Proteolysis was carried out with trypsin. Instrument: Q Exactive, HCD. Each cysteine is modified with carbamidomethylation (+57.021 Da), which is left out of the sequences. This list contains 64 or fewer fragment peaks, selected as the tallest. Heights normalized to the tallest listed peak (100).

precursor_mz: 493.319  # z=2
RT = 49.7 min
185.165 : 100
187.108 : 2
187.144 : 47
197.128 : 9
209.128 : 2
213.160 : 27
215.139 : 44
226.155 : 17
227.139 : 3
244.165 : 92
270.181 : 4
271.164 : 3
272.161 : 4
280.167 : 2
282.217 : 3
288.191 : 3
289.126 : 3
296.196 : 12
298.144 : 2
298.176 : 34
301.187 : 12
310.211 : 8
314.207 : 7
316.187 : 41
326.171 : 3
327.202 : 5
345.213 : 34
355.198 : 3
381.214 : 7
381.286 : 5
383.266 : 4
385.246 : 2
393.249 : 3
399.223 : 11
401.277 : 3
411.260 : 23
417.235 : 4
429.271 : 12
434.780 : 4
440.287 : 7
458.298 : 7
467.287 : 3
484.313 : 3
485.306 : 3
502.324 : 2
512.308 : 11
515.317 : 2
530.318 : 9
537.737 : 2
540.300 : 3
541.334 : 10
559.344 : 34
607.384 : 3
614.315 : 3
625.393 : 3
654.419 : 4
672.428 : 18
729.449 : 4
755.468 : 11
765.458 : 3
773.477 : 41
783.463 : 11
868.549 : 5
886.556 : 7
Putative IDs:
1) LVTAVILEK (confidence 90%)
PTMs: none
Explained intensity: 28%
Precursor neutral mass: 984.623 Da
Labelled peaks: 185.165 -> a2; 213.160 -> b2; 272.161 -> int. VTA; 296.196 -> b3-H2O; 314.207 -> b3; 385.246 -> b4; 484.313 -> b5; 502.324 -> y4; 654.419 -> y6-H2O; 672.428 -> y6; 755.468 -> y7-H2O; 773.477 -> y7